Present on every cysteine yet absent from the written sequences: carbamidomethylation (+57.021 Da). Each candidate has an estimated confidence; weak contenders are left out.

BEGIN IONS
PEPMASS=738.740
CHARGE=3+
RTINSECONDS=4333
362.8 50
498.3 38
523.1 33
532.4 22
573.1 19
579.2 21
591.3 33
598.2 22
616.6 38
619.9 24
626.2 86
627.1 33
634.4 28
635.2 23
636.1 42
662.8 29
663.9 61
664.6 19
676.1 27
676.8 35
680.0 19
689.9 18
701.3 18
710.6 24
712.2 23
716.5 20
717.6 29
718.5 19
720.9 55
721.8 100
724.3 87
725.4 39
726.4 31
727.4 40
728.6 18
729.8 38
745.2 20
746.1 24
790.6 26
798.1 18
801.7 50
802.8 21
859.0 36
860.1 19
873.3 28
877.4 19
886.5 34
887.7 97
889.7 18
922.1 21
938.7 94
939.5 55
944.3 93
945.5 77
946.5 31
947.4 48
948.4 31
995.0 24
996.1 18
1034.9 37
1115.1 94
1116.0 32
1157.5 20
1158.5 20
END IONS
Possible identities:
1) DLVLGHGALAPLLAQFNEHAK | 0.99
Modified residues: none
Molecular formula: C101H160N28O28
Explained intensity: 27%
Cleavages seen: 11 of 20
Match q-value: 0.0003
Precursor neutral mass: 2213.198 Da
Residues the ladder does not order: D1-L4, G7-A10, N17-A20
Fragment annotation:
598.2 y(5)
745.2 y(6)
873.3 y(7)
944.3 y(8)
634.4 y(11)²⁺
790.6 y(15)²⁺
859.0 y(16)²⁺
573.1 y(16)³⁺
887.7 y(17)²⁺
498.3 b(5)
947.4 b(10)
523.1 b(11)²⁺
1157.5 b(12)
579.2 b(12)²⁺
636.1 b(13)²⁺
1034.9 b(20)²⁺
948.4 b(10) iso1

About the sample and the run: Cleaved with trypsin. The peptide ions were fragmented by CID. MS2 resolution: low (0.5 m/z tolerance).